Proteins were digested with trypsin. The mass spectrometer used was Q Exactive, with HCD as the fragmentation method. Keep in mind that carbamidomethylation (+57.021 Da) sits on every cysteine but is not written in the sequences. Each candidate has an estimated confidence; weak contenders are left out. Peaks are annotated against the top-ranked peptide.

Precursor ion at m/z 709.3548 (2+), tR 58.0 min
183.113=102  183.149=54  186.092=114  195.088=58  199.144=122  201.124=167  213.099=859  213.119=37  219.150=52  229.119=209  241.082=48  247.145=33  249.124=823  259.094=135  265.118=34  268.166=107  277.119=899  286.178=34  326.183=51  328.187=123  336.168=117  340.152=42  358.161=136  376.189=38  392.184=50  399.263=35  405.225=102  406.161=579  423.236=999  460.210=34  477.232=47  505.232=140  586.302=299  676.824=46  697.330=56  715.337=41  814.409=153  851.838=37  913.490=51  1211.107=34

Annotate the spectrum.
{"y2": 213.099, "y3": 326.183, "y4": 423.236, "y5": 586.302, "y6": 715.337, "y7": 814.409, "y8": 913.490, "b2": 277.119, "b3": 406.161, "b4": 505.232, "y2-H2O": 195.088, "y4-H2O": 405.225, "y6-H2O": 697.330, "a2": 249.124, "a4": 477.232, "internal VV": 199.144, "internal EV-CO": 201.124, "internal EV": 229.119, "internal EE-H2O": 241.082, "internal EE": 259.094, "internal PIG": 268.166, "internal EVV": 328.187, "internal EEV-H2O": 340.152, "internal EEV": 358.161, "internal VEY": 392.184}

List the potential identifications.
1. FEEVVVEYPIGH 99%

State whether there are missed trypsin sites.
No.

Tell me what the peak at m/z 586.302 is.
The ion y5 gives the peak at m/z 586.302; it corresponds to the last 5 residues (YPIGH), charge 1+.